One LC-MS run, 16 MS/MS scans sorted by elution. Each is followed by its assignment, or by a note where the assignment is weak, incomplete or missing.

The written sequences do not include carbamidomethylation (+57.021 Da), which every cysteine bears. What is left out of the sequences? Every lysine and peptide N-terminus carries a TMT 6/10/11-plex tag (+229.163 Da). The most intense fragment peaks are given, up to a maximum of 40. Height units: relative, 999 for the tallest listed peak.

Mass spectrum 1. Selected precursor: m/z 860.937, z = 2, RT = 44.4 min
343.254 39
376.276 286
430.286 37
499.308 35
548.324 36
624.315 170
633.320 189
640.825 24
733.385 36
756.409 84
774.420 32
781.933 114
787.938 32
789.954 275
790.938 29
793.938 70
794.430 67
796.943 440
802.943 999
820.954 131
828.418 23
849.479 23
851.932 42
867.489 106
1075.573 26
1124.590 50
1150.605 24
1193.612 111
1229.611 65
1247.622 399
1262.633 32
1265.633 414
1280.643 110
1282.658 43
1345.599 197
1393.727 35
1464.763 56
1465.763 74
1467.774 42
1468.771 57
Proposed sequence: ISS(+79.97)QEYRGDK
Chance of being right: 0.98
Not ruled out: none
Calculated mass: 1719.8599 Da | Protein: Uncharacterized protein (PF3D7_0706500, C0H4L6) | Position in protein: 195-204
Annotated peaks:
343.254 39 b1
376.276 286 y1
430.286 37 b2
499.308 35 b3-H3PO4
548.324 36 y3
624.315 170 b9-H3PO4++
633.320 189 ?
640.825 24 y9-H3PO4++
733.385 36 ?
756.409 84 b5-H3PO4
774.420 32 ?
781.933 114 ?
787.938 32 ?
789.954 275 ?
790.938 29 ?
793.938 70 ?
794.430 67 ?
796.943 440 ?
802.943 999 ?
820.954 131 ?
828.418 23 ?
849.479 23 y5-H2O
851.932 42 precursor-H2O++
867.489 106 y5
1075.573 26 b7-H3PO4
1124.590 50 y7
1150.605 24 ?
1193.612 111 y8-H3PO4
1229.611 65 ?
1247.622 399 b9-H3PO4
1262.633 32 ?
1265.633 414 ?
1280.643 110 y9-H3PO4
1282.658 43 ?
1345.599 197 b9
1393.727 35 ?
1464.763 56 ?
1465.763 74 ?
1467.774 42 ?
1468.771 57 ?

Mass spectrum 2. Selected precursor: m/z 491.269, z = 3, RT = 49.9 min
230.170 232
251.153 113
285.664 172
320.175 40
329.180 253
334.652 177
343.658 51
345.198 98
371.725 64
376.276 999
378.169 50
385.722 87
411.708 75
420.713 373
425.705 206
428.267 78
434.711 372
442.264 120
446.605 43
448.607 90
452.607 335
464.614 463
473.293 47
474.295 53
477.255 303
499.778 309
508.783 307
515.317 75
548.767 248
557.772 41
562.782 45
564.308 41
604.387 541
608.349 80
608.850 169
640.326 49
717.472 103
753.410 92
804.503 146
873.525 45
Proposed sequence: DRS(+79.97)SLIDK
Chance of being right: 0.99
Not ruled out: none
Calculated mass: 1470.7849 Da | Protein: Uncharacterized protein (PF3D7_0308300, O77324) | Position in protein: 45-52
Annotated peaks:
230.170 232 cleaved tag
251.153 113 b2++
285.664 172 b3-H3PO4++
320.175 40 ?
329.180 253 b4-H3PO4++
334.652 177 b3++
343.658 51 ?
345.198 98 b1
371.725 64 ?
376.276 999 y1
378.169 50 b4++
385.722 87 b5-H3PO4++
411.708 75 ?
420.713 373 ?
425.705 206 b5-H2O++
428.267 78 ?
434.711 372 b5++
442.264 120 b6-H3PO4++
446.605 43 ?
448.607 90 ?
452.607 335 ?
464.614 463 ?
473.293 47 y2-H2O
474.295 53 ?
477.255 303 ?
499.778 309 b7-H3PO4++
508.783 307 ?
515.317 75 y7-H3PO4++
548.767 248 b7++
557.772 41 ?
562.782 45 ?
564.308 41 y7++
604.387 541 y3
608.349 80 ?
608.850 169 ?
640.326 49 ?
717.472 103 y4
753.410 92 ?
804.503 146 y5
873.525 45 y6-H3PO4

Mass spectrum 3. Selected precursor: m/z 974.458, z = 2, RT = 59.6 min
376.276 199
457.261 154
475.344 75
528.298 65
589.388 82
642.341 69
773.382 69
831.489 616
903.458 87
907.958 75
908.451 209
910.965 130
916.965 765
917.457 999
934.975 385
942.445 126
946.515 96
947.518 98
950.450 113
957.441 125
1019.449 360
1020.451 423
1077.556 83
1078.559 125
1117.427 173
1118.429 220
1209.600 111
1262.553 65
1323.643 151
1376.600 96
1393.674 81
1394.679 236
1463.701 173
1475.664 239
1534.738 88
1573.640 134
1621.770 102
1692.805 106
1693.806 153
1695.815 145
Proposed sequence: SAS(+79.97)ANMMDNQNVK
Chance of being right: 0.55
Not ruled out: S(+79.97)ASANMMDNQNVK (prob. 0.40)
Protein: J domain-containing protein (PF3D7_1142100, Q8IHU4) | Position in protein: 379-391
Annotated peaks for the leading candidate:
376.276 199 y1
457.261 154 b3-H3PO4
475.344 75 y2
528.298 65 b4-H3PO4
589.388 82 y3
642.341 69 b5-H3PO4
773.382 69 b6-H3PO4
831.489 616 y5
903.458 87 ?
907.958 75 ?
908.451 209 ?
910.965 130 ?
916.965 765 ?
917.457 999 ?
934.975 385 ?
942.445 126 ?
946.515 96 y6
947.518 98 y6 isotope
950.450 113 ?
957.441 125 ?
1019.449 360 b8-H3PO4
1020.451 423 b8-H3PO4 isotope
1077.556 83 y7
1078.559 125 ?
1117.427 173 b8
1118.429 220 b8 isotope
1209.600 111 ?
1262.553 65 ?
1323.643 151 ?
1376.600 96 ?
1393.674 81 y10
1394.679 236 ?
1463.701 173 ?
1475.664 239 ?
1534.738 88 ?
1573.640 134 ?
1621.770 102 ?
1692.805 106 ?
1693.806 153 ?
1695.815 145 ?

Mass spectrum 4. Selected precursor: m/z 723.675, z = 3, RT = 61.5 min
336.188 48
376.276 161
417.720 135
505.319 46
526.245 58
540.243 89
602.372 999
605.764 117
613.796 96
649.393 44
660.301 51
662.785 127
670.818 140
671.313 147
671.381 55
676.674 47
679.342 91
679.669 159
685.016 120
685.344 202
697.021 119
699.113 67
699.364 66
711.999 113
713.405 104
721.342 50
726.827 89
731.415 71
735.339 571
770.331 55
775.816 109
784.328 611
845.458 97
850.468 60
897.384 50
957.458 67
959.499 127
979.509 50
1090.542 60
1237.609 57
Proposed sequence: S(+79.97)RESYFMNNEPEK
Chance of being right: 0.99
Not ruled out: none
Calculated mass: 2168.0015 Da | Protein: Alpha/beta-hydrolase, putative (PF3D7_1328500, A0A5K1K859) | Position in protein: 282-294
Annotated peaks:
336.188 48 b4-H3PO4++
376.276 161 y1
417.720 135 b5-H3PO4++
505.319 46 y2
526.245 58 ?
540.243 89 b6++
602.372 999 y3
605.764 117 b7++
613.796 96 b8-H3PO4++
649.393 44 ?
660.301 51 ?
662.785 127 b8++
670.818 140 b9-H3PO4++
671.313 147 b9-H3PO4++ isotope
671.381 55 ?
676.674 47 ?
679.342 91 ?
679.669 159 ?
685.016 120 ?
685.344 202 ?
697.021 119 ?
699.113 67 ?
699.364 66 ?
711.999 113 ?
713.405 104 y4-H2O
721.342 50 ?
726.827 89 ?
731.415 71 y4
735.339 571 b10-H3PO4++
770.331 55 ?
775.816 109 b10-NH3++
784.328 611 b10++
845.458 97 y5
850.468 60 ?
897.384 50 b12++
957.458 67 ?
959.499 127 y6
979.509 50 ?
1090.542 60 y7
1237.609 57 y8

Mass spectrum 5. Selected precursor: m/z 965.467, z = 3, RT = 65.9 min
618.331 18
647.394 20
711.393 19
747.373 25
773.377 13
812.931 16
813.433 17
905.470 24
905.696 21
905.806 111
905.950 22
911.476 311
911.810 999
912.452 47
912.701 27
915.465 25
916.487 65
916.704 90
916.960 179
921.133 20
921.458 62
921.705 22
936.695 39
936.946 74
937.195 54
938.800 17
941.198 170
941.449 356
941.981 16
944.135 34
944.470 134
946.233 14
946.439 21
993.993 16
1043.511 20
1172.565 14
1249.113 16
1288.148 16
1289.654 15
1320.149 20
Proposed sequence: ASTEEVS(+79.97)QERSENSIQVSM(+15.99)TK
Chance of being right: 0.80
Not ruled out: ASTEEVSQERSENS(+79.97)IQVSM(+15.99)TK (prob. 0.05)
Protein: Endonuclease ALBA3 (ALBA3, Q8IJX8) | Position in protein: 2-22
Annotated peaks for the leading candidate:
618.331 18 b4
647.394 20 y4-CH4SO
711.393 19 y4
747.373 25 b5
773.377 13 ?
812.931 16 y12++
813.433 17 y12++ isotope
905.470 24 ?
905.696 21 ?
905.806 111 ?
905.950 22 ?
911.476 311 ?
911.810 999 ?
912.452 47 ?
912.701 27 ?
915.465 25 b7-H3PO4
916.487 65 ?
916.704 90 ?
916.960 179 ?
921.133 20 ?
921.458 62 ?
921.705 22 ?
936.695 39 ?
936.946 74 ?
937.195 54 ?
938.800 17 ?
941.198 170 ?
941.449 356 ?
941.981 16 ?
944.135 34 precursor-CH4SO+++
944.470 134 ?
946.233 14 ?
946.439 21 ?
993.993 16 b16-H3PO4++
1043.511 20 b8-H3PO4
1172.565 14 b9-H3PO4
1249.113 16 ?
1288.148 16 ?
1289.654 15 ?
1320.149 20 ?

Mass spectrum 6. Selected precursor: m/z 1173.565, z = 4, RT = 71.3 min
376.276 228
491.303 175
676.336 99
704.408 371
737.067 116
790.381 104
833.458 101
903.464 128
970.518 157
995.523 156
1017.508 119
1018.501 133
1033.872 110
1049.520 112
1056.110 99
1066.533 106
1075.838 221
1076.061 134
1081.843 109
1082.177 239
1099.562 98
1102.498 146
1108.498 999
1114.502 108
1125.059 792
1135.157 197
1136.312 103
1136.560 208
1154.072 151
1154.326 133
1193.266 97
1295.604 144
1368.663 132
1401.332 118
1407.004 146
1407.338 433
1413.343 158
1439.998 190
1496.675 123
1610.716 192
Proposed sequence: TSEENINYNSNNSNENSVQDKKS(+79.97)VEEHNIDDK
Chance of being right: 0.65
Not ruled out: TSEENINYNS(+79.97)NNSNENSVQDKKSVEEHNIDDK (prob. 0.10); TSEENINYNSNNS(+79.97)NENSVQDKKSVEEHNIDDK (prob. 0.05); TSEENINYNSNNSNENS(+79.97)VQDKKSVEEHNIDDK (prob. 0.05)
Protein: RNA-binding protein musashi, putative (PF3D7_0916700, Q8I2Y5) | Position in protein: 2-33
Annotated peaks for the leading candidate:
376.276 228 y1
491.303 175 y2
676.336 99 b4
704.408 371 ?
737.067 116 y12+++
790.381 104 b5
833.458 101 y5
903.464 128 b6
970.518 157 y6
995.523 156 ?
1017.508 119 b7
1018.501 133 ?
1033.872 110 ?
1049.520 112 ?
1056.110 99 y12-H3PO4++
1066.533 106 b22+++
1075.838 221 ?
1076.061 134 ?
1081.843 109 ?
1082.177 239 ?
1099.562 98 y7
1102.498 146 ?
1108.498 999 ?
1114.502 108 ?
1125.059 792 ?
1135.157 197 ?
1136.312 103 ?
1136.560 208 ?
1154.072 151 ?
1154.326 133 ?
1193.266 97 ?
1295.604 144 ?
1368.663 132 ?
1401.332 118 ?
1407.004 146 ?
1407.338 433 ?
1413.343 158 ?
1439.998 190 ?
1496.675 123 ?
1610.716 192 ?

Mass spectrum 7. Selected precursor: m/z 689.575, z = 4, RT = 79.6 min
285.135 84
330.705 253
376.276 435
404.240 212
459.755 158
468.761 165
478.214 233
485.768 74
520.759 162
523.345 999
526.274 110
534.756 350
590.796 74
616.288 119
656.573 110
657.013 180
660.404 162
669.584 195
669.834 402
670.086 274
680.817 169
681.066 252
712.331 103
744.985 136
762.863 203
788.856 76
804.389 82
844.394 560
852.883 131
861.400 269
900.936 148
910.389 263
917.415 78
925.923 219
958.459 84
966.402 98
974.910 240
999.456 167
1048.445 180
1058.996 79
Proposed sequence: S(+79.97)RSSNNIYTNEEDEFHFK
Chance of being right: 0.35
Not ruled out: SRSS(+79.97)NNIYTNEEDEFHFK (prob. 0.35); SRS(+79.97)SNNIYTNEEDEFHFK (prob. 0.25)
Protein: Novel putative transporter 1, putative (PF3D7_0104800, Q8I291) | Position in protein: 259-276
Annotated peaks for the leading candidate:
285.135 84 internal FH
330.705 253 y3++
376.276 435 y1
404.240 212 y4++
459.755 158 y5-H2O++
468.761 165 y5++
478.214 233 b6++
485.768 74 b7-H3PO4++
520.759 162 ?
523.345 999 y2
526.274 110 y6++
534.756 350 b7++
590.796 74 y7++
616.288 119 b8++
656.573 110 ?
657.013 180 ?
660.404 162 y3
669.584 195 ?
669.834 402 ?
670.086 274 ?
680.817 169 ?
681.066 252 ?
712.331 103 ?
744.985 136 b16+++
762.863 203 y10++
788.856 76 ?
804.389 82 ?
844.394 560 y11++
852.883 131 b12++
861.400 269 b13-H3PO4++
900.936 148 y12++
910.389 263 b13++
917.415 78 ?
925.923 219 b14-H3PO4++
958.459 84 ?
966.402 98 b14-NH3++
974.910 240 b14++
999.456 167 b15-H3PO4++
1048.445 180 b15++
1058.996 79 ?

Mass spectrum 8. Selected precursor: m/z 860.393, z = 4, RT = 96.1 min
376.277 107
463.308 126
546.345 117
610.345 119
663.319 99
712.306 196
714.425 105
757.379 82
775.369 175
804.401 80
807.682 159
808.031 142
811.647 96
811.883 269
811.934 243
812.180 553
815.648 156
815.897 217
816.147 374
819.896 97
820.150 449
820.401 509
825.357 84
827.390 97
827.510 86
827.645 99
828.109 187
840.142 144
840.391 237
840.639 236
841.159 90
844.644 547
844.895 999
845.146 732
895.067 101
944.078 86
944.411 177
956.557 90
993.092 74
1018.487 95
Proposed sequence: LEEIIEENES(+79.97)HTERTEGDNFM(+15.99)M(+15.99)SK
Chance of being right: 0.50
Not ruled out: LEEIIEENESHTERT(+79.97)EGDNFM(+15.99)M(+15.99)SK (prob. 0.20); LEEIIEENESHT(+79.97)ERTEGDNFM(+15.99)M(+15.99)SK (prob. 0.15)
Protein: Uncharacterized protein (PF3D7_1227700, Q8I5E1) | Position in protein: 201-224
Annotated peaks for the leading candidate:
376.277 107 y1
463.308 126 y2
546.345 117 y3-CH4SO
610.345 119 y3
663.319 99 ?
712.306 196 ?
714.425 105 b4
757.379 82 y4
775.369 175 ?
804.401 80 ?
807.682 159 ?
808.031 142 ?
811.647 96 ?
811.883 269 ?
811.934 243 ?
812.180 553 ?
815.648 156 ?
815.897 217 ?
816.147 374 ?
819.896 97 ?
820.150 449 ?
820.401 509 ?
825.357 84 ?
827.390 97 ?
827.510 86 b5
827.645 99 ?
828.109 187 ?
840.142 144 ?
840.391 237 ?
840.639 236 ?
841.159 90 ?
844.644 547 ?
844.895 999 ?
845.146 732 ?
895.067 101 ?
944.078 86 ?
944.411 177 ?
956.557 90 b6
993.092 74 ?
1018.487 95 y6

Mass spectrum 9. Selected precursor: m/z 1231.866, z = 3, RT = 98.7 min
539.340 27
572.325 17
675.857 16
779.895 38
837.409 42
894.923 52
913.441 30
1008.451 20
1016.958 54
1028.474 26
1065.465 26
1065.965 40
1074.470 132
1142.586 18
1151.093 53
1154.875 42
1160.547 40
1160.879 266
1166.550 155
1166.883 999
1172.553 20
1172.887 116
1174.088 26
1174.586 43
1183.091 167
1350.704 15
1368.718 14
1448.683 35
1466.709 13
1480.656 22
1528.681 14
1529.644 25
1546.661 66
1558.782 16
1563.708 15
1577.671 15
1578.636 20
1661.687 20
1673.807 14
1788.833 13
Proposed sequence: NVPLYNERNNDDDEDDGIS(+79.97)S(+79.97)TMRDYK
Chance of being right: 0.30
Not ruled out: NVPLYNERNNDDDEDDGISS(+79.97)T(+79.97)MRDYK (prob. 0.15); NVPLYNERNNDDDEDDGIS(+79.97)ST(+79.97)MRDYK (prob. 0.15)
Annotated peaks for the leading candidate:
539.340 27 y2
572.325 17 ?
675.857 16 ?
779.895 38 b11++
837.409 42 b12++
894.923 52 b13++
913.441 30 ?
1008.451 20 b15-NH3++
1016.958 54 b15++
1028.474 26 ?
1065.465 26 b16-H2O++
1065.965 40 b16-NH3++
1074.470 132 b16++
1142.586 18 ?
1151.093 53 ?
1154.875 42 ?
1160.547 40 ?
1160.879 266 ?
1166.550 155 ?
1166.883 999 ?
1172.553 20 ?
1172.887 116 ?
1174.088 26 ?
1174.586 43 ?
1183.091 167 ?
1350.704 15 ?
1368.718 14 ?
1448.683 35 y10-H3PO4
1466.709 13 ?
1480.656 22 ?
1528.681 14 ?
1529.644 25 y10-NH3
1546.661 66 y10
1558.782 16 b11
1563.708 15 y11-H3PO4
1577.671 15 ?
1578.636 20 ?
1661.687 20 y11
1673.807 14 b12
1788.833 13 b13

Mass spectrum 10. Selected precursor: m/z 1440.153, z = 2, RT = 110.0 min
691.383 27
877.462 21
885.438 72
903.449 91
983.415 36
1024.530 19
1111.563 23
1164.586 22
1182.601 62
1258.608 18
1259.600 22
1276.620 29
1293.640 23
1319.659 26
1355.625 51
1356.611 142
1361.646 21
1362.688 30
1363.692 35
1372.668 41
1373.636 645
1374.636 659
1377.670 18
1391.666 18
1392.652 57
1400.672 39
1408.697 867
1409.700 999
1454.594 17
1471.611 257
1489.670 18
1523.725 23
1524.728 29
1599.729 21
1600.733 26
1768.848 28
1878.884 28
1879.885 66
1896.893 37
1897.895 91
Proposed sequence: S(+79.97)NSRNDEMLDPEASFWGEEK
Chance of being right: 0.55
Not ruled out: SNS(+79.97)RNDEMLDPEASFWGEEK (prob. 0.35)
Protein: Apical membrane antigen 1 (PF3D7_1133400, Q7KQK5) | Position in protein: 588-607
Annotated peaks for the leading candidate:
691.383 27 y4
877.462 21 y5
885.438 72 b6-H3PO4
903.449 91 ?
983.415 36 b6
1024.530 19 y6
1111.563 23 y7
1164.586 22 y8-H2O
1182.601 62 y8
1258.608 18 b9-H3PO4
1259.600 22 ?
1276.620 29 ?
1293.640 23 y9-H2O
1319.659 26 ?
1355.625 51 ?
1356.611 142 ?
1361.646 21 ?
1362.688 30 ?
1363.692 35 ?
1372.668 41 ?
1373.636 645 b10-H3PO4
1374.636 659 b10-H3PO4 isotope
1377.670 18 ?
1391.666 18 y10-NH3
1392.652 57 ?
1400.672 39 ?
1408.697 867 y10
1409.700 999 y10 isotope
1454.594 17 b10-NH3
1471.611 257 b10
1489.670 18 ?
1523.725 23 y11
1524.728 29 y11 isotope
1599.729 21 b12-H3PO4
1600.733 26 b12-H3PO4 isotope
1768.848 28 ?
1878.884 28 y14-H2O
1879.885 66 ?
1896.893 37 y14
1897.895 91 ?

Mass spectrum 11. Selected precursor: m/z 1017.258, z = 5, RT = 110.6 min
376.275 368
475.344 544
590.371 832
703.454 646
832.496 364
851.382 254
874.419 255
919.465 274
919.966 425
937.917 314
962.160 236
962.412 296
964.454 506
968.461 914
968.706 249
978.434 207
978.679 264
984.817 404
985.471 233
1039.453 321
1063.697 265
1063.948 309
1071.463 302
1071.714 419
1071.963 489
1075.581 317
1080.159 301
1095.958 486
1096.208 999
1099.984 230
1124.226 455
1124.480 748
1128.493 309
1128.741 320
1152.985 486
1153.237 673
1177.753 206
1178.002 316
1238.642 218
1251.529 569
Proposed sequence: DINYNDGDDIHDM(+15.99)EEGKDFES(+79.97)IIDEHNEYNEEIDVK
Chance of being right: 0.90
Not ruled out: none
Calculated mass: 5081.2530 Da | Protein: Uncharacterized protein (PF3D7_1329500, A0A5K1K8J1) | Position in protein: 1021-1056
Annotated peaks:
376.275 368 y1
475.344 544 y2
590.371 832 y3
703.454 646 y4
832.496 364 y5
851.382 254 ?
874.419 255 y12++
919.465 274 ?
919.966 425 ?
937.917 314 ?
962.160 236 ?
962.412 296 ?
964.454 506 b6
968.461 914 ?
968.706 249 ?
978.434 207 ?
978.679 264 ?
984.817 404 ?
985.471 233 ?
1039.453 321 ?
1063.697 265 ?
1063.948 309 ?
1071.463 302 ?
1071.714 419 ?
1071.963 489 ?
1075.581 317 y7
1080.159 301 ?
1095.958 486 ?
1096.208 999 ?
1099.984 230 ?
1124.226 455 ?
1124.480 748 ?
1128.493 309 ?
1128.741 320 ?
1152.985 486 ?
1153.237 673 ?
1177.753 206 ?
1178.002 316 ?
1238.642 218 y8
1251.529 569 b9

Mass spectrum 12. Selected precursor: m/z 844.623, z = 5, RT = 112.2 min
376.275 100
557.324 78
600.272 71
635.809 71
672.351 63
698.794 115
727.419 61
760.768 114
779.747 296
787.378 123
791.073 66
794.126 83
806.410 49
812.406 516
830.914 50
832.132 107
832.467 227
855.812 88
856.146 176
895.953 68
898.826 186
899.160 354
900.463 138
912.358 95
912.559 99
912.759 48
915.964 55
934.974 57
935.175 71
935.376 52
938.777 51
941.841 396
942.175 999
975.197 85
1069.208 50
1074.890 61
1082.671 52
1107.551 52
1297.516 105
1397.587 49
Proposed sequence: NNVDDLDS(+79.97)DVEEADVTEESAVETKKDEVK
Chance of being right: 0.90
Not ruled out: none
Calculated mass: 4218.0764 Da | Protein: Early transcribed membrane protein 5 (PF3D7_0532100, A0A5K1K7X4) | Position in protein: 145-173
Annotated peaks:
376.275 100 y1
557.324 78 b3
600.272 71 ?
635.809 71 ?
672.351 63 b4
698.794 115 ?
727.419 61 ?
760.768 114 y14+++
779.747 296 ?
787.378 123 b5
791.073 66 ?
794.126 83 ?
806.410 49 ?
812.406 516 ?
830.914 50 ?
832.132 107 y16+++
832.467 227 y16+++ isotope
855.812 88 y17+++
856.146 176 y17+++ isotope
895.953 68 ?
898.826 186 y18+++
899.160 354 y18+++ isotope
900.463 138 b6
912.358 95 ?
912.559 99 ?
912.759 48 ?
915.964 55 ?
934.974 57 ?
935.175 71 ?
935.376 52 ?
938.777 51 ?
941.841 396 y19+++
942.175 999 y19+++ isotope
975.197 85 ?
1069.208 50 ?
1074.890 61 ?
1082.671 52 ?
1107.551 52 ?
1297.516 105 b9
1397.587 49 ?

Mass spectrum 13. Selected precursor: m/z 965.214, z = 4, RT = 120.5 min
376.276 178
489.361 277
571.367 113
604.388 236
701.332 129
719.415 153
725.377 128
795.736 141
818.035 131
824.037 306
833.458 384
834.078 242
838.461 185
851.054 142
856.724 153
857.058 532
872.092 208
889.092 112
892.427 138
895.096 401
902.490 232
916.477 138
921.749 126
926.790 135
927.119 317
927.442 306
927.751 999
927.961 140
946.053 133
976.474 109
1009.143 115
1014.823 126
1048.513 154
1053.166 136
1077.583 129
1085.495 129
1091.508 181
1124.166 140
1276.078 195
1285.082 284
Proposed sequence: LIDSVYEERDIIQHNTNDDNS(+79.97)LMNDDIK
Chance of being right: 0.65
Not ruled out: LIDSVYEERDIIQHNT(+79.97)NDDNSLMNDDIK (prob. 0.25)
Protein: Vacuolar fusion protein MON1, putative (PF3D7_1352800, Q8IDH2) | Position in protein: 31-58
Annotated peaks for the leading candidate:
376.276 178 y1
489.361 277 y2
571.367 113 b3
604.388 236 y3
701.332 129 ?
719.415 153 y4
725.377 128 b10++
795.736 141 b18+++
818.035 131 ?
824.037 306 ?
833.458 384 y5
834.078 242 b19+++
838.461 185 b12++
851.054 142 ?
856.724 153 ?
857.058 532 ?
872.092 208 b20+++
889.092 112 ?
892.427 138 ?
895.096 401 ?
902.490 232 b13++
916.477 138 ?
921.749 126 ?
926.790 135 ?
927.119 317 ?
927.442 306 ?
927.751 999 b21+++
927.961 140 ?
946.053 133 ?
976.474 109 ?
1009.143 115 b23+++
1014.823 126 ?
1048.513 154 ?
1053.166 136 ?
1077.583 129 y7
1085.495 129 b25+++
1091.508 181 ?
1124.166 140 ?
1276.078 195 ?
1285.082 284 ?

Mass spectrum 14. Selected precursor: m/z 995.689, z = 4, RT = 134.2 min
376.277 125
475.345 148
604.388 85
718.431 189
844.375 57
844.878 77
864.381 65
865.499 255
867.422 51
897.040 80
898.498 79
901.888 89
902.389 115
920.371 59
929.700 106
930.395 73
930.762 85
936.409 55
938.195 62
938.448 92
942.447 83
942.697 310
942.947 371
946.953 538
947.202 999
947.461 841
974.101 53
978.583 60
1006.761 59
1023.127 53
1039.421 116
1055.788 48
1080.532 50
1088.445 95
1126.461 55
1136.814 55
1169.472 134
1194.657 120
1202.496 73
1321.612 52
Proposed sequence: NTFLENEEDHNDDNS(+79.97)S(+79.97)ELHGVSEIFNEVK
Chance of being right: 0.80
Not ruled out: none
Annotated peaks:
376.277 125 y1
475.345 148 y2
604.388 85 y3
718.431 189 y4
844.375 57 b12++
844.878 77 b12++ isotope
864.381 65 ?
865.499 255 y5
867.422 51 ?
897.040 80 ?
898.498 79 ?
901.888 89 b13++
902.389 115 b13++ isotope
920.371 59 ?
929.700 106 ?
930.395 73 ?
930.762 85 ?
936.409 55 ?
938.195 62 ?
938.448 92 ?
942.447 83 ?
942.697 310 ?
942.947 371 ?
946.953 538 ?
947.202 999 ?
947.461 841 ?
974.101 53 ?
978.583 60 y6
1006.761 59 ?
1023.127 53 ?
1039.421 116 ?
1055.788 48 ?
1080.532 50 ?
1088.445 95 ?
1126.461 55 ?
1136.814 55 ?
1169.472 134 ?
1194.657 120 y8
1202.496 73 ?
1321.612 52 b9

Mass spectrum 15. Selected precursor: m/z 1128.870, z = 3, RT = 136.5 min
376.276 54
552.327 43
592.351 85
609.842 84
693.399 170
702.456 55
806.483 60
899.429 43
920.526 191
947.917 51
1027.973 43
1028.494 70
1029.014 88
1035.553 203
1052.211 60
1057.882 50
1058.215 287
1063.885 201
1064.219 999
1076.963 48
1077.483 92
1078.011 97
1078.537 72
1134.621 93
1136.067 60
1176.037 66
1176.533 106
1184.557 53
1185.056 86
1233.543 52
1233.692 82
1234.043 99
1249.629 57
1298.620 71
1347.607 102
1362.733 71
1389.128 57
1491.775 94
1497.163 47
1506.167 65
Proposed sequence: KNSNTVDS(+79.97)S(+79.97)ENVEEVVDNLTSEK
Chance of being right: 0.30
Not ruled out: KNS(+79.97)NTVDSS(+79.97)ENVEEVVDNLTSEK (prob. 0.20); KNS(+79.97)NTVDS(+79.97)SENVEEVVDNLTSEK (prob. 0.15); KNSNT(+79.97)VDSS(+79.97)ENVEEVVDNLTSEK (prob. 0.10)
Annotated peaks for the leading candidate:
376.276 54 y1
552.327 43 ?
592.351 85 y3
609.842 84 ?
693.399 170 y4
702.456 55 ?
806.483 60 y5
899.429 43 ?
920.526 191 y6
947.917 51 ?
1027.973 43 ?
1028.494 70 ?
1029.014 88 ?
1035.553 203 y7
1052.211 60 ?
1057.882 50 ?
1058.215 287 ?
1063.885 201 ?
1064.219 999 ?
1076.963 48 ?
1077.483 92 ?
1078.011 97 ?
1078.537 72 ?
1134.621 93 y8
1136.067 60 ?
1176.037 66 ?
1176.533 106 ?
1184.557 53 ?
1185.056 86 ?
1233.543 52 ?
1233.692 82 y9
1234.043 99 ?
1249.629 57 ?
1298.620 71 ?
1347.607 102 ?
1362.733 71 y10
1389.128 57 ?
1491.775 94 y11
1497.163 47 ?
1506.167 65 ?

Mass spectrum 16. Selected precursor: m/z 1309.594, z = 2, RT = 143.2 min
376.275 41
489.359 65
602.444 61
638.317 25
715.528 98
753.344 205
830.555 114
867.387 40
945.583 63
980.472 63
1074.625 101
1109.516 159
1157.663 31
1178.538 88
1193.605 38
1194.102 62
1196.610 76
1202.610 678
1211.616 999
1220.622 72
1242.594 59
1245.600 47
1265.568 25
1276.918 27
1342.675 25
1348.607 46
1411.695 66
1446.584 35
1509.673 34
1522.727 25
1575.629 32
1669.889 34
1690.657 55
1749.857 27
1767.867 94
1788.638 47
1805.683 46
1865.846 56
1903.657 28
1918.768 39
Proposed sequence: NYMDNLES(+79.97)ST(+79.97)EDDIIIK
Chance of being right: 0.85
Not ruled out: NYMDNLES(+79.97)S(+79.97)TEDDIIIK (prob. 0.05); NYMDNLESS(+79.97)T(+79.97)EDDIIIK (prob. 0.05)
Calculated mass: 2617.1677 Da | Protein: DNA mismatch repair protein (PF3D7_0505500, Q8I447) | Position in protein: 231-247
Annotated peaks for the leading candidate:
376.275 41 y1
489.359 65 y2
602.444 61 y3
638.317 25 b3
715.528 98 y4
753.344 205 b4
830.555 114 y5
867.387 40 b5
945.583 63 y6
980.472 63 b6
1074.625 101 y7
1109.516 159 b7
1157.663 31 y8-H3PO4
1178.538 88 b8-H3PO4
1193.605 38 ?
1194.102 62 ?
1196.610 76 ?
1202.610 678 ?
1211.616 999 ?
1220.622 72 ?
1242.594 59 ?
1245.600 47 ?
1265.568 25 b9-H3PO4
1276.918 27 ?
1342.675 25 y9
1348.607 46 ?
1411.695 66 y10-H3PO4
1446.584 35 b10-H3PO4
1509.673 34 y10
1522.727 25 ?
1575.629 32 b11-H3PO4
1669.889 34 ?
1690.657 55 b12-H3PO4
1749.857 27 ?
1767.867 94 y13-H3PO4
1788.638 47 b12
1805.683 46 b13-H3PO4
1865.846 56 y13
1903.657 28 b13
1918.768 39 b14-H3PO4

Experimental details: The specimen is from Plasmodium falciparum 3D7. The sample: strain: 3D7 DiCre PP7-HA:loxP; material: schizonts (saponin-lysed parasite pellet); medium: RPMI 1640 with Albumax II in human erythrocytes; extract: SMOAC phosphopeptide enrichment, basic reversed-phase fractionation; tmt channels: vehicle (DMSO) vs rapamycin-induced PP7 disruption, 5 each; fraction: fraction 4. Digestion enzyme: trypsin. Tandem mass spectra were obtained on Orbitrap Eclipse by means of CID fragmentation.